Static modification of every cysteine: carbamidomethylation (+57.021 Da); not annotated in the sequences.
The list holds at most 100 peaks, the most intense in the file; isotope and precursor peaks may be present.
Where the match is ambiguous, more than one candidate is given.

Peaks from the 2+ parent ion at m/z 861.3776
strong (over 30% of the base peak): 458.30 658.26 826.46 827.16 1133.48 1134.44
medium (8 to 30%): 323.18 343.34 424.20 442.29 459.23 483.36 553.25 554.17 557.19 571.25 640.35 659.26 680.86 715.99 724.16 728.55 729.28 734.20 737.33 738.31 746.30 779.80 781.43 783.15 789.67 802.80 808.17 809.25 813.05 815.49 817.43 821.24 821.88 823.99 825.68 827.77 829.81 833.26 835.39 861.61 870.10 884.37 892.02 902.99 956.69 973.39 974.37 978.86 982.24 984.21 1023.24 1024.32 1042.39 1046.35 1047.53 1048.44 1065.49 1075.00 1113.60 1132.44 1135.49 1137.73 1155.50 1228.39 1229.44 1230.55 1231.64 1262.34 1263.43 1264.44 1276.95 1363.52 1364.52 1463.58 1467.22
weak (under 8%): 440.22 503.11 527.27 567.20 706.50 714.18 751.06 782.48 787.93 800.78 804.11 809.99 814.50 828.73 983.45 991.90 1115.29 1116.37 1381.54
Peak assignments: 458.30 y4, 557.19 y5, 658.26 y6, 973.39 y8, 1133.48 y9, 567.20 y9++, 1262.34 y10, 1363.52 y11, 746.30 y12++, 440.22 y4-H2O, 1115.29 y9-H2O, 1116.37 y9-NH3, 787.93 y13-H2O++, 571.25 b5-H2O, 1046.35 b8-H2O, 459.23 y4 isotope, 659.26 y6 isotope, 974.37 y8 isotope, 1047.53 b8-H2O isotope, 1134.44 y9 isotope
Peptide candidates:
1) ETQTECEWTVDTSK(+8.01) | confident
Theoretical neutral mass: 1720.7341 Da | Explained intensity: 33% | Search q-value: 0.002 | From protein: Desmoplakin (DSP, P15924) | Order taken from the database: E1-T2, E7-W8, D11-K14

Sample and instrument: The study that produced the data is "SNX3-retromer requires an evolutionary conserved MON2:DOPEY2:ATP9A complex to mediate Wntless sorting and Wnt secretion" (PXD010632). Sample origin: Homo sapiens. Experimental condition: strain: RPE-1; material: cell lysate; extract: GFP nanotrap immunoprecipitation; silac channels: GFP (light), GFP-SNX3 (medium), GFP-SNX12 (heavy). Enzymatic digestion was performed using trypsin. Instrument: LTQ Orbitrap Velos, CID. The fragment scans are low resolution (about ±0.5 m/z).